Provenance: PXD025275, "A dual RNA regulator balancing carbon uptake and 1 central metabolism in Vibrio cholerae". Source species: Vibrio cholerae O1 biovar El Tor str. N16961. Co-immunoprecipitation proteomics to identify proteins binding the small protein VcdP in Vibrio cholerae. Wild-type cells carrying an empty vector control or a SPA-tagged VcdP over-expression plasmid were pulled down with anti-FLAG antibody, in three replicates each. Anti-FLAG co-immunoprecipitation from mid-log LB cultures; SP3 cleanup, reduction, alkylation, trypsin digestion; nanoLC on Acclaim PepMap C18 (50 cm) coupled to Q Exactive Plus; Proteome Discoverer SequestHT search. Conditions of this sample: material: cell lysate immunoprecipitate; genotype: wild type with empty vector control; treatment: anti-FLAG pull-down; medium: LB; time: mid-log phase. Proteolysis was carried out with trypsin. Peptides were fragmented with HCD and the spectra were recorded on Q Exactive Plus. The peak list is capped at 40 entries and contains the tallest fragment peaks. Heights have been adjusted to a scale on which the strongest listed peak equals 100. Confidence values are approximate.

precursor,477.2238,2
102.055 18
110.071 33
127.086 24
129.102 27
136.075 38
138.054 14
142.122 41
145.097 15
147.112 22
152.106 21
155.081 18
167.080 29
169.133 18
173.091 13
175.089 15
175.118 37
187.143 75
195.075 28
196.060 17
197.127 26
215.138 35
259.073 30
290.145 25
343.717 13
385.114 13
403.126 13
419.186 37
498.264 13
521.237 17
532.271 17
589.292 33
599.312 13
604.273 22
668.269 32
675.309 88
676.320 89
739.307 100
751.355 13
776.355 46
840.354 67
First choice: LTAM(+15.99)ENMK (95%)
Chemical formula: C38H68N10O14S2; Error: -2.9 ppm; Share of listed intensity explained: 46%; Backbone bonds with an ion: 5 of 7; Species: Vibrio cholerae; Precursor neutral mass: 952.433 Da
Marked peaks: y1 147.112 | y4 521.237 | y5 668.269 | y6 739.307 | y7 840.354 | b2 215.138 | y1-H2O 129.102 | y5-CH4SO 604.273 | y6-CH4SO 675.309 | y7-CH4SO 776.355 | b2-H2O 197.127 | a2 187.143 | imm E 102.055